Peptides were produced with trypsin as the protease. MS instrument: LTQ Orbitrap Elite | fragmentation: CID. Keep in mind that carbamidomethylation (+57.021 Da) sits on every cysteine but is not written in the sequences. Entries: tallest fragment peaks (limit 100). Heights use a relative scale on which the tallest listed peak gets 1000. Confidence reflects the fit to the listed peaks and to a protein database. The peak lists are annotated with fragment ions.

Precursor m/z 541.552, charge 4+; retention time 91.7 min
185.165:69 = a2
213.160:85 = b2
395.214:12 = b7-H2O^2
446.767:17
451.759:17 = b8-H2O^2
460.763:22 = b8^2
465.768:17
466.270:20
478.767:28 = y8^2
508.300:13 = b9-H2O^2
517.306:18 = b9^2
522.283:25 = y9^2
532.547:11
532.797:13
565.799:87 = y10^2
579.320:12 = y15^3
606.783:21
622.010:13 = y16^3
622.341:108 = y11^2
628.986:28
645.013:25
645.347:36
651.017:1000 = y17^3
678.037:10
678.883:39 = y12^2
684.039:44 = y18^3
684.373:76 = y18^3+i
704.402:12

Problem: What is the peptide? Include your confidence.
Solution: LVSQEHLLLSSPEALRQSR
Reliability: 99%

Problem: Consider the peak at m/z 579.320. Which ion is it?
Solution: m/z 579.320 is identified as y15^3, representing the last 15 residues (EHLLLSSPEALRQSR), charge 3+.

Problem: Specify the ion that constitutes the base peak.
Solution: The peak at m/z 651.017 is y17^3: the last 17 residues (SQEHLLLSSPEALRQSR), charge 3+.